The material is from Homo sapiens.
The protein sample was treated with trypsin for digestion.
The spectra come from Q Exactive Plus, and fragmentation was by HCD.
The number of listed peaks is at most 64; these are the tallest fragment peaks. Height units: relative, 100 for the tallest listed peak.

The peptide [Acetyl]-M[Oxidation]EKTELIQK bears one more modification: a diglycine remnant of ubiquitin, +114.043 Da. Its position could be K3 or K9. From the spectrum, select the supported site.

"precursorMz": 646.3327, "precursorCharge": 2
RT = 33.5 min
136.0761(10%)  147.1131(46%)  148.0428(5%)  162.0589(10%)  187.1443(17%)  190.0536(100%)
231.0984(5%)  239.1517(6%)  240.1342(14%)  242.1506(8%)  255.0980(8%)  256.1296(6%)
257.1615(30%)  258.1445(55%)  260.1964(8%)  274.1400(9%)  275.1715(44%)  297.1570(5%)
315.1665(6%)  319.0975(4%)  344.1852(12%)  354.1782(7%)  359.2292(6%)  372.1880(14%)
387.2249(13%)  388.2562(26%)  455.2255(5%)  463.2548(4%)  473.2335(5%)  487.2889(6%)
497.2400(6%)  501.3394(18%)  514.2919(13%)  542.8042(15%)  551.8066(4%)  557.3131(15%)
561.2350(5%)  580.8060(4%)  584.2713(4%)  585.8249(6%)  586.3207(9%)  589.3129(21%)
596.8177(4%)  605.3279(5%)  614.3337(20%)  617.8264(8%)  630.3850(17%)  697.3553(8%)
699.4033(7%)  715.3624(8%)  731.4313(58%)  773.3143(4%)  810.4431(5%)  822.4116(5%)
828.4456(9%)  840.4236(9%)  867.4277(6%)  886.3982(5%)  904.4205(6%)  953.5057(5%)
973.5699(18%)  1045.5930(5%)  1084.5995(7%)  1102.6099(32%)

The modification lies on K3, hence [Acetyl]-M[Oxidation]EK[GG]TELIQK. There is a fit between y1+ at 147.1131, y2+ at 275.1715 and y6+ at 731.4313 and K3, and none between y1+ at 147.1131, y2+ at 275.1715 and y6+ at 731.4313 and K9.

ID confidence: confident
Assignments: 190.0536 (b1+), 731.4313 (y6+), 258.1445 (y2-NH3+), 147.1131 (y1+), 275.1715 (y2+), 1102.6099 (y8+), 257.1615 (y2-H2O+), 388.2562 (y3+), 614.3337 (parent-CH4SO++), 973.5699 (y7+), 501.3394 (y4+), 630.3850 (y5+), 542.8042 (y8-H2O++), 372.1880 (internal EK[GG]), 344.1852 (internal TEL), 162.0589 (a1+), 586.3207 (internal K[GG]TEL), 242.1506 (internal IQ), 255.0980 (b2-CH4SO+), 354.1782 (internal EK[GG]-H2O), 1084.5995 (y8-H2O+), 497.2400 (b3-CH4SO+), 487.2889 (y7++), 886.3982 (b6-H2O+), 561.2350 (b3+), 455.2255 (internal EK[GG]T-H2O), 473.2335 (internal EK[GG]T), 231.0984 (internal TE), 319.0975 (b2+), 773.3143 (b5-H2O+), 551.8066 (y8++)